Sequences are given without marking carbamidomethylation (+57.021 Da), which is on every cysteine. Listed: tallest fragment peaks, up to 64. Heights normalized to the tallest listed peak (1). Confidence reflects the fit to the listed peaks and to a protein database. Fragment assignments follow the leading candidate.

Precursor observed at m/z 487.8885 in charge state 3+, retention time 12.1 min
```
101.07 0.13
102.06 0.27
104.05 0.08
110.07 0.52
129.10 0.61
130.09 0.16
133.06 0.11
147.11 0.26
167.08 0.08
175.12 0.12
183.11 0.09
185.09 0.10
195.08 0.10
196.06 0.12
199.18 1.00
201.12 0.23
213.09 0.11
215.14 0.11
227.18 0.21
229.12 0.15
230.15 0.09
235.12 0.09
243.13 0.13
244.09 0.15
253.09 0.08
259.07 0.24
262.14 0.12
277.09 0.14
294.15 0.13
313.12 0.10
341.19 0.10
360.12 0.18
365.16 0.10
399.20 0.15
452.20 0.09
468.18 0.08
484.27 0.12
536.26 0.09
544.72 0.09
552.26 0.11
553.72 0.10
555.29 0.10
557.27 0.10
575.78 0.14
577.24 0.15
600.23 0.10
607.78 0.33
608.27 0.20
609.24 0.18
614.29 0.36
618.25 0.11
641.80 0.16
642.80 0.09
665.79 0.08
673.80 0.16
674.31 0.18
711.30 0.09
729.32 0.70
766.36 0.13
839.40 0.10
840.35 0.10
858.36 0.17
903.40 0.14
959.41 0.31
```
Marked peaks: 147.11: y1 +K, 262.14: y2 +D, 399.20: y3 +H, 557.27: y5 +GT, 614.29: y6 +G, 729.32: y7 +N(deam), 365.16: y7++, 858.36: y8 +E, 959.41: y9 +T, 553.72: y10++ +M(ox), 618.25: y11++ +E, 227.18: b2 +II, 129.10: y1-H2O, 130.09: y1-NH3, 711.30: y7-H2O, 840.35: y8-H2O, 544.72: y10-H2O++, 609.24: y11-H2O++, 199.18: a2, 215.14: IE-CO internal, 243.13: IE internal, 253.09: HD internal, 259.07: EM(ox)-H2O internal, 277.09: EM(ox) internal, 102.06: imm(E), 104.05: imm(M), 110.07: imm(H)
Putative IDs:
  IIEM(ox)TEN(deam)GGTHDK, probability 0.99
Precursor mass error: -1.1 ppm | Intensity explained: 58% | Bonds covered: 10 of 12 | Protein: 3-hydroxydecanoyl-[acyl-carrier-protein] dehydratase (fabA, Q7MB46) | Protein positions: 40-52 | Organism: Photorhabdus laumondii | Observed mass: 1460.644 Da

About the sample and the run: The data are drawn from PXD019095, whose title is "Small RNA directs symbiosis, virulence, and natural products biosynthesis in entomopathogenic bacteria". Biological source: Photorhabdus laumondii. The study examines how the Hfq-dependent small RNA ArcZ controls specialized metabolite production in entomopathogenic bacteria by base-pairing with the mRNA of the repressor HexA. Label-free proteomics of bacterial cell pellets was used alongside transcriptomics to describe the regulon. Cell pellets lysed in deoxycholate buffer, reduced with TCEP, alkylated with chloroacetamide, trypsin digested, desalted on C18 spin columns; nanoLC C18 30 min gradient on Q Exactive Plus, label-free quantification. Protease: trypsin.